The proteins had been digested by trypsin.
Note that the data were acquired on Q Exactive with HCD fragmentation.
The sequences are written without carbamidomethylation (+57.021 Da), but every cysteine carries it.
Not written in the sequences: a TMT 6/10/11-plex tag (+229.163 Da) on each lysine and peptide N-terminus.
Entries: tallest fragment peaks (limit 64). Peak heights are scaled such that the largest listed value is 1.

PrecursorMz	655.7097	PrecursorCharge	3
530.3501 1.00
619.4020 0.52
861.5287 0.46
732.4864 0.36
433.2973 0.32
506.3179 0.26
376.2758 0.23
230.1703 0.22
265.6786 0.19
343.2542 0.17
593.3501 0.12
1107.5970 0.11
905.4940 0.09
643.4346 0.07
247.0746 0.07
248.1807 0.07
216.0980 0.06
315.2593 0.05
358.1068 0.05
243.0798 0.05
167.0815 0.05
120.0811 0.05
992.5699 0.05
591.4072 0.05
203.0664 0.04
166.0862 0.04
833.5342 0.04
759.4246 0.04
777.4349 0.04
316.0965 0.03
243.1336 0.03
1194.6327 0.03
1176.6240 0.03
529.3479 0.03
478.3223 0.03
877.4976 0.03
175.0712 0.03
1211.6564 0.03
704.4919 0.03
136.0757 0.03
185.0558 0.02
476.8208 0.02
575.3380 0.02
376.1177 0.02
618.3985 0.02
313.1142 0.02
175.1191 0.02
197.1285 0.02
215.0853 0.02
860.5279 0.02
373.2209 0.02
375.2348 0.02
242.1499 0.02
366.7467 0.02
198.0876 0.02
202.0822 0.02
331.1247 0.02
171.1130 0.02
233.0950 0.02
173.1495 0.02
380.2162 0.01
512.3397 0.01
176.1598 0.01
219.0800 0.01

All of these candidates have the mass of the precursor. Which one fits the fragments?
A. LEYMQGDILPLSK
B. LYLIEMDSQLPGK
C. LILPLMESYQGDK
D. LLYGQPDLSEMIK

Candidate B, LYLIEMDSQLPGK. Matched fragment ions of the b and y series: 2 for A, 13 for B, 2 for C and 3 for D.

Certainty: firm
Assignments: 376.28 = y1, 433.30 = y2, 530.35 = y3, 265.68 = y3²⁺, 643.43 = y4, 343.25 = b1, 506.32 = b2, 619.40 = b3, 732.49 = b4, 861.53 = b5, 992.57 = b6, 1107.60 = b7, 1194.63 = b8, 512.34 = y3-H2O, 1176.62 = b8-H2O, 315.26 = a1, 478.32 = a2, 591.41 = a3, 704.49 = a4, 833.53 = a5, 175.07 = int(DS-CO), 185.06 = int(DS-H2O), 198.09 = int(SQ-H2O), 203.07 = int(DS), 216.10 = int(SQ), 219.08 = int(MD-CO), 242.15 = int(QL), 243.13 = int(IE), 247.07 = int(MD), 313.11 = int(DSQ-H2O), 331.12 = int(DSQ), 358.11 = int(EMD-H2O), 376.12 = int(EMD), 136.08 = imm. Y, 230.17 = intact tag